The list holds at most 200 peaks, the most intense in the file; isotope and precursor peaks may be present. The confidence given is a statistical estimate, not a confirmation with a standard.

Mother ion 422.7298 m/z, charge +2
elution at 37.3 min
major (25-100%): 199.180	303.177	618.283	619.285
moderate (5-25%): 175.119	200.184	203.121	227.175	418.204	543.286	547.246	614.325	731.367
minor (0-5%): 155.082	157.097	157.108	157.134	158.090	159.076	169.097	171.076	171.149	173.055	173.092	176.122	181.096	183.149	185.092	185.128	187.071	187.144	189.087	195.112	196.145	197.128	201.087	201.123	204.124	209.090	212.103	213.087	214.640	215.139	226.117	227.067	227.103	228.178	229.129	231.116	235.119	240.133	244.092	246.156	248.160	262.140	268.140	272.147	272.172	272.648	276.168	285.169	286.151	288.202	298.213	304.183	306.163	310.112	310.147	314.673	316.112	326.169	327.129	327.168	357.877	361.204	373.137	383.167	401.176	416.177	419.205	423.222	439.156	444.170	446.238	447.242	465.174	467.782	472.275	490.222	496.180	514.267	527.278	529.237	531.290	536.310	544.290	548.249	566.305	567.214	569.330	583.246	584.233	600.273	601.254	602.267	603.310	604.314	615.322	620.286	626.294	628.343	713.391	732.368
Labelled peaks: 618.283 y6+, 199.180 a2+, 303.177 y3+, 619.285 y6+ isotope, 175.119 y1+, 731.367 y7+, 418.204 y4+, 227.175 b2+, 547.246 y5+, 200.184 a2+ isotope, 732.368 y7+ isotope, 304.183 y3+ isotope, 158.090 y1-NH3+, 401.176 y4-NH3+, 286.151 y3-NH3+, 601.254 y6-NH3+, 620.286 y6+ 2nd isotope, 173.092 int. AE-CO, 548.249 y5+ isotope, 201.087 int. AE, 244.092 int. DGA, 185.128 int. IA, 600.273 y6-H2O+, 419.205 y4+ isotope, 529.237 y5-H2O+, 157.134 int. IA-CO, 298.213 b3+, 228.178 b2+ isotope, 229.129 y2-NH3+, 176.122 y1+ isotope, 246.156 y2+, 173.055 int. DG, 373.137 int. AEDG, 316.112 int. AED, 157.108 y1-H2O+, 285.169 y3-H2O+
Proposed sequence: LIAEDGAR
ID confidence: 0.99
Modified residues: none
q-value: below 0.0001
Order not fixed by the main ion series: none
Further peaks fit a co-eluting peptide: MVAPAAER/2 at m/z 422.72, with 231.116 b2+, 446.238 y4+, 543.286 y5+, 614.325 y6+, 713.391 y7+

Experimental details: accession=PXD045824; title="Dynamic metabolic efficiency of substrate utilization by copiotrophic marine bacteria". Organisms in this study: Alteromonas macleodii and Ruegeria pomeroyi DSS-3. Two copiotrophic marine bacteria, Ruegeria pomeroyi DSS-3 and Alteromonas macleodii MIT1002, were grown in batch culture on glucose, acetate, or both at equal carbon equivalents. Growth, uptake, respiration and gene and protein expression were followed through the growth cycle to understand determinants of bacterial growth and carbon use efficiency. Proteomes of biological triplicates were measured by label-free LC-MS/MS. Conditions of this sample: strain: DSS-3; material: cells; medium: acetate. Digestion of the proteins employed trypsin. Acquisition was done on Orbitrap Fusion.